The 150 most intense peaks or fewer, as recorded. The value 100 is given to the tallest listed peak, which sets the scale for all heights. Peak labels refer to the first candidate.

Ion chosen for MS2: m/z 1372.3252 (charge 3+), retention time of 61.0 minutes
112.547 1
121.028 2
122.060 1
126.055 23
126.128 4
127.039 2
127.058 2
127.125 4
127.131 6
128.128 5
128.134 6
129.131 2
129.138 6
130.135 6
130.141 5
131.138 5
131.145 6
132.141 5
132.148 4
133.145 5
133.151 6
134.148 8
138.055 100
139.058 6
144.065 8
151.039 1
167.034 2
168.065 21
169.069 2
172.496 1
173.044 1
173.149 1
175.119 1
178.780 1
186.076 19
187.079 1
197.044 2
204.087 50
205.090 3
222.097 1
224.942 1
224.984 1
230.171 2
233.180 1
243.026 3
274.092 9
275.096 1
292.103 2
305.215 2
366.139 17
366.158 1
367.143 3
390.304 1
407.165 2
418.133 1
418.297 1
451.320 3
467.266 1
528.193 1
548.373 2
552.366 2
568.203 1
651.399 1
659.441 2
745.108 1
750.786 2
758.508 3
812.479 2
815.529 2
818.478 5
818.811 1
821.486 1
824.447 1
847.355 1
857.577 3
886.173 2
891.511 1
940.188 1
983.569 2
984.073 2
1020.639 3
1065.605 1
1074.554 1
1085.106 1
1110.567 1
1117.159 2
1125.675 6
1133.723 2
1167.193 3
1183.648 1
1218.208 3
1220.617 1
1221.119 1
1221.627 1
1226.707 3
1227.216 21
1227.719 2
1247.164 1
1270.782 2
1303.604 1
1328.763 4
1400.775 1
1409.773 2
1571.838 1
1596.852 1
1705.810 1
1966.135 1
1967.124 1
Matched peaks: [(126.128, "tag reporter"), (127.125, "tag reporter"), (127.131, "tag reporter"), (128.128, "tag reporter"), (128.134, "tag reporter"), (129.131, "tag reporter"), (129.138, "tag reporter"), (130.135, "tag reporter"), (130.141, "tag reporter"), (131.138, "tag reporter"), (131.145, "tag reporter"), (132.141, "tag reporter"), (132.148, "tag reporter"), (133.145, "tag reporter"), (133.151, "tag reporter"), (134.148, "tag reporter"), (138.055, "HexNAc fragment"), (139.058, "HexNAc fragment isotope"), (144.065, "HexNAc fragment"), (168.065, "HexNAc-2H2O"), (169.069, "HexNAc-2H2O isotope"), (186.076, "HexNAc-H2O"), (187.079, "HexNAc-H2O isotope"), (204.087, "HexNAc"), (205.090, "HexNAc isotope"), (305.215, "whole tag"), (366.139, "HexHexNAc"), (367.143, "HexHexNAc isotope"), (418.297, "b1+"), (451.320, "y1+"), (528.193, "Hex2HexNAc"), (552.366, "y2+"), (659.441, "b3+"), (750.786, "Y0+++"), (758.508, "b4+"), (818.478, "Y1+++"), (818.811, "Y1+++ isotope"), (857.577, "b5+"), (886.173, "Y2+++"), (940.188, "Y3+++"), (1020.639, "b6+"), (1125.675, "Y0++"), (1133.723, "b7+"), (1227.216, "Y1++"), (1227.719, "Y1++ isotope"), (1270.782, "b8+"), (1328.763, "Y2++"), (1409.773, "Y3++")]
First choice: (+304.21)-LLQVVYLHSNNITK(+304.21), glycosylated (about 1865 Da of glycan, composition uncertain) (0.90)
Precursor neutral mass: 4113.954 Da

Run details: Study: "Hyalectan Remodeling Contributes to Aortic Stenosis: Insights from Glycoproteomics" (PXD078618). This sample is of Homo sapiens origin. Experimental condition: material: aortic valve leaflet; extract: guanidine HCl extract, glycopeptide enriched (HILIC-Z); multiplexed groups: control valve, noncalcified and calcified regions of diseased valve, pooled reference. For digestion, trypsin was used. Note that the data were acquired on Orbitrap Ascend with HCD fragmentation.